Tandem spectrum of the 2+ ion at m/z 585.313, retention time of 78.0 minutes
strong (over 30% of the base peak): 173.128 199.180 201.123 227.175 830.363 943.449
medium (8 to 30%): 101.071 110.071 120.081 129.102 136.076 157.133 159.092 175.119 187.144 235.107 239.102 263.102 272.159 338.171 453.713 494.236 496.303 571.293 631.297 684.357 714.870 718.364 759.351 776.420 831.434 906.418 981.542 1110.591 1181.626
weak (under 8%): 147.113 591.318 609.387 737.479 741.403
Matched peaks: 199.180 a2 | 227.175 b2 | 943.449 y10 | 830.363 y9 | 110.071 imm. H
Top hit: ILLGGSSLDGTH (prob. 60%)
Precursor neutral mass: 1168.611 Da
Apparently also in the isolation window: TVAIWAEEDKLALHR, 3+, precursor 584.65. Ions: 175.119 y1 | 201.123 b2 | 272.159 b3 | 609.387 y5 | 737.479 y6 | 981.542 y8 | 1110.591 y9 | 1181.626 y10

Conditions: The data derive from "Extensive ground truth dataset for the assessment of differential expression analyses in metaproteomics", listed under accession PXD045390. The digest was prepared with trypsin. Spectra were recorded on Orbitrap Exploris 480 using HCD fragmentation.